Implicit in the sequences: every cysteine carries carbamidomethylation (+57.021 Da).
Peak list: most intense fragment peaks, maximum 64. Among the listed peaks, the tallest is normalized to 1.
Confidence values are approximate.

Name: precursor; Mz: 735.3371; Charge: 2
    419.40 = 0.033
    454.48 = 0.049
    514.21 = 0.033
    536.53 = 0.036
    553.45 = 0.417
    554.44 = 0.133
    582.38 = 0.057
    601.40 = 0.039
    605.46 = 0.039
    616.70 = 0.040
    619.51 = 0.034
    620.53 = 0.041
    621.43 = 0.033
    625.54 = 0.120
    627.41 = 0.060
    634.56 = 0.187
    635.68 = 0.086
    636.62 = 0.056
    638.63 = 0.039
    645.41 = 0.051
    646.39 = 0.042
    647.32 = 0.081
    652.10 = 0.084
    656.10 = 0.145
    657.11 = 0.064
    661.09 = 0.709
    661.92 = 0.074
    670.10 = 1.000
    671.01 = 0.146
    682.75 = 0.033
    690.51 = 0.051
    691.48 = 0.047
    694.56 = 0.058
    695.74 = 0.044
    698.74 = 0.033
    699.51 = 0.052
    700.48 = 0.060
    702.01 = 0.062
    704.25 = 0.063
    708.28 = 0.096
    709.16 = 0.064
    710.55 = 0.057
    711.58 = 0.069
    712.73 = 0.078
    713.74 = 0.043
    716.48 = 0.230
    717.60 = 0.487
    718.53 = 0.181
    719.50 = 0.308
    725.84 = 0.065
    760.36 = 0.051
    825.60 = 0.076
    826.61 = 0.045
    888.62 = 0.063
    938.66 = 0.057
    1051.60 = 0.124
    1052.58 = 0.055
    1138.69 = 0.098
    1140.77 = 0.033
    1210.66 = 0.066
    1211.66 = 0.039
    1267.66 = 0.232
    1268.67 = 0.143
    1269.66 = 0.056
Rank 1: GTEDELDKYSEAL, 99%
Elemental formula: C62H96N14O27 | Error: +1.8 ppm | Matched intensity: 43% | Peptide ends: one end was not made by the enzyme
Assigned peaks:
    419.40 = 0.033 y4
    454.48 = 0.049 none
    514.21 = 0.033 b5-H2O
    536.53 = 0.036 none
    553.45 = 0.417 none
    554.44 = 0.133 none
    582.38 = 0.057 y5
    601.40 = 0.039 none
    605.46 = 0.039 none
    616.70 = 0.040 none
    619.51 = 0.034 none
    620.53 = 0.041 none
    621.43 = 0.033 none
    625.54 = 0.120 none
    627.41 = 0.060 b6-H2O
    634.56 = 0.187 b11++
    635.68 = 0.086 none
    636.62 = 0.056 none
    638.63 = 0.039 none
    645.41 = 0.051 b6
    646.39 = 0.042 none
    647.32 = 0.081 none
    652.10 = 0.084 none
    656.10 = 0.145 none
    657.11 = 0.064 none
    661.09 = 0.709 b12-H2O++
    661.92 = 0.074 none
    670.10 = 1.000 b12++
    671.01 = 0.146 none
    682.75 = 0.033 none
    690.51 = 0.051 none
    691.48 = 0.047 none
    694.56 = 0.058 none
    695.74 = 0.044 none
    698.74 = 0.033 none
    699.51 = 0.052 none
    700.48 = 0.060 none
    702.01 = 0.062 none
    704.25 = 0.063 none
    708.28 = 0.096 none
    709.16 = 0.064 none
    710.55 = 0.057 y6
    711.58 = 0.069 none
    712.73 = 0.078 none
    713.74 = 0.043 none
    716.48 = 0.230 none
    717.60 = 0.487 none
    718.53 = 0.181 none
    719.50 = 0.308 none
    725.84 = 0.065 none
    760.36 = 0.051 b7
    825.60 = 0.076 y7
    826.61 = 0.045 y7 isotope
    888.62 = 0.063 b8
    938.66 = 0.057 y8
    1051.60 = 0.124 b9
    1052.58 = 0.055 b9 isotope
    1138.69 = 0.098 b10
    1140.77 = 0.033 none
    1210.66 = 0.066 none
    1211.66 = 0.039 none
    1267.66 = 0.232 b11
    1268.67 = 0.143 b11 isotope
    1269.66 = 0.056 none

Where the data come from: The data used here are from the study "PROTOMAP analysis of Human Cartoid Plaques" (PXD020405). The sample analysed here came from Homo sapiens. Recorded for this sample: material: carotid atherosclerotic plaque tissue; clinical group: carotid atherosclerosis; method: SDS-PAGE in-gel tryptic digest, label-free LC-MS/MS; fraction: gel band 15. Digestion enzyme: trypsin. Which fragmentation method? CID. Fragments were measured at unit resolution, so match them within 0.5 m/z.